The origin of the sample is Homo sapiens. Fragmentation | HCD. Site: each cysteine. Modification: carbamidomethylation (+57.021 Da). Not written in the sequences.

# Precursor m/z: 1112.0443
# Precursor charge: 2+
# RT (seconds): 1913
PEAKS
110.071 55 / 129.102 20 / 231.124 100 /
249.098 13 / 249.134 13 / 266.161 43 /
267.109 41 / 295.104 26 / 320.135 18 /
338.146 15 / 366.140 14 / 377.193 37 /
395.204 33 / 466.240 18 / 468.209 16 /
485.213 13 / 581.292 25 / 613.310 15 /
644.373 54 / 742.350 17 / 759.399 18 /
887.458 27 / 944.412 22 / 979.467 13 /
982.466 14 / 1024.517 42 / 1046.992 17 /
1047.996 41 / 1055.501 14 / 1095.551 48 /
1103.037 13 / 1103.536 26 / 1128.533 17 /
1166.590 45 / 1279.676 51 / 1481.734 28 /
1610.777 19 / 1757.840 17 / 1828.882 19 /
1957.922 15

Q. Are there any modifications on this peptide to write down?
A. No, none.

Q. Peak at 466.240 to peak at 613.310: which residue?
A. A residue mass of 147.068, that of phenylalanine (F), matches the observed gap of 147.070.

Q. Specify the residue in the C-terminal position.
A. Leucine or isoleucine (L/I).

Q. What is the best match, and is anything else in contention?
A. {"KHEAFESDLAAHQDRVEQI": "99%"}

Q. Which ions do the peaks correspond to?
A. 110.071 = immonium H; 249.098 = int HE-H2O; 249.134 = b2-NH3+; 266.161 = b2+; 267.109 = int HE; 320.135 = int HEA-H2O; 338.146 = int HEA; 377.193 = b3-H2O+; 395.204 = b3+; 466.240 = b4+; 485.213 = int HEAF; 613.310 = b5+; 644.373 = y5+; 742.350 = b6+; 759.399 = y6+; 887.458 = y7+; 944.412 = b8+; 979.467 = y17++; 982.466 = b17++; 1024.517 = y8+; 1047.996 = y18++; 1095.551 = y9+; 1103.037 = p-H2O++; 1103.536 = p-NH3++; 1128.533 = b10+; 1166.590 = y10+; 1279.676 = y11+; 1481.734 = y13+; 1610.777 = y14+; 1757.840 = y15+; 1828.882 = y16+; 1957.922 = y17+

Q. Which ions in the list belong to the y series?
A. y5, y6, y7, y8, y9, y10, y11, y13, y14, y15, y16, y17 and y18.

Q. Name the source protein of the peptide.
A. Alpha-actinin-1 (ACTN1, P12814), residues 436 to 454 (shared; other genes: 2).

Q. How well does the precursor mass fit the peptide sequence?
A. The calculated m/z comes out at 1112.0431, for an error of +1.1 ppm.

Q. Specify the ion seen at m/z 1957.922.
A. The ion at m/z 1957.922 is y17+, corresponding to the last 17 residues (EAFESDLAAHQDRVEQI), charge 1+.